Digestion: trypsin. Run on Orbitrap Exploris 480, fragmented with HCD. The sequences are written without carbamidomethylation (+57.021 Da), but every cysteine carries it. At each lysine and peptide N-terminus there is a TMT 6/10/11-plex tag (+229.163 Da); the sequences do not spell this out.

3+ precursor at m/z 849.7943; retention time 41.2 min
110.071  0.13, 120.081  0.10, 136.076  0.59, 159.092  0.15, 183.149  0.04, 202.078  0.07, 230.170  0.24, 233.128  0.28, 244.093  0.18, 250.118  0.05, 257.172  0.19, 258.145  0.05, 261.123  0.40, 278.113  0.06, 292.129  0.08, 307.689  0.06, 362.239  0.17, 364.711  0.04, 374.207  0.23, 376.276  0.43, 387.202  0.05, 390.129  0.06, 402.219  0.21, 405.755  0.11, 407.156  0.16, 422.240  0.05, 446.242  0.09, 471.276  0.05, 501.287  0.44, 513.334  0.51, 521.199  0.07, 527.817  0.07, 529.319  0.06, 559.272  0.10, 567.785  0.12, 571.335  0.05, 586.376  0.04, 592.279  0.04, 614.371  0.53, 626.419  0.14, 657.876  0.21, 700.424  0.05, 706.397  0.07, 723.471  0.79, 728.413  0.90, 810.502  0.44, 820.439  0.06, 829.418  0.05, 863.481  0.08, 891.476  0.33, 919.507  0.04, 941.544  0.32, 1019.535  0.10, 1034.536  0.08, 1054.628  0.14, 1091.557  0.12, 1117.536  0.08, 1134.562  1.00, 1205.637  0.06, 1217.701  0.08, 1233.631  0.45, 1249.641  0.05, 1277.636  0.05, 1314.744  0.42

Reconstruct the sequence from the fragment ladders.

From precursor m/z 849.7943 and charge 3+, the neutral mass comes to 2546.361 Da.

y series, read from the C-terminus, beginning at water plus a proton (19.018):
y1 376.276: +357.258 = K(+229.16)
y2 513.334: +137.058 = H
y3 626.419: +113.085 = L/I
y4 723.471: +97.052 = P
y5 810.502: +87.031 = S
y6 941.544: +131.042 = M
y7 1054.628: +113.084 = L/I
y8 1217.701: +163.073 = Y
y9 1314.744: +97.043 = P
MH+ minus the last y ion: 1232.62 = an unresolved gap

b series, N-terminal end first, starting from the mass of a proton (1.007):
b2 402.219: +401.212 = possibly D + G, after taking off the terminal +229.16
b3 501.287: +99.068 = V
b4 614.371: +113.084 = L/I
b5 728.413: +114.042 = N
b6 891.476: +163.063 = Y
b7 1019.535: +128.059 = Q
b8 1134.562: +115.027 = D
b9 1233.631: +99.069 = V

Partial sequence: <gap 401.212>VLNYQDVPYLMSPLHK. L stands for leucine or isoleucine, which have the same mass.

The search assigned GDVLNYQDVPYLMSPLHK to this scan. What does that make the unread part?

(+229.16)-GD weighs 401.211, for the gap of 401.212.
Whole peptide: calculated 2546.361 Da, measured 2546.361.

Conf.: 99%
Fragment ions: 110.07 = immonium H, 136.08 = immonium Y, 230.17 = cleaved tag, 233.13 = PY-28 internal, 244.09 = QD internal, 250.12 = NY-28 internal, 257.17 = y2^2, 261.12 = PY internal, 278.11 = NY internal, 292.13 = YQ internal, 362.24 = y4^2, 374.21 = PYL internal, 376.28 = y1, 402.22 = b2, 405.76 = y5^2, 407.16 = YQD internal, 471.28 = y6^2, 501.29 = b3, 513.33 = y2, 521.20 = NYQD internal, 527.82 = y7^2, 586.38 = a4, 592.28 = PYLMS internal, 614.37 = b4, 626.42 = y3, 657.88 = y9^2, 723.47 = y4, 728.41 = b5, 810.50 = y5, 820.44 = y12-17^2, 863.48 = a6, 891.48 = b6, 941.54 = y6, 1019.54 = b7, 1054.63 = y7, 1117.54 = b8-17, 1134.56 = b8, 1205.64 = a9, 1217.70 = y8, 1233.63 = b9, 1314.74 = y9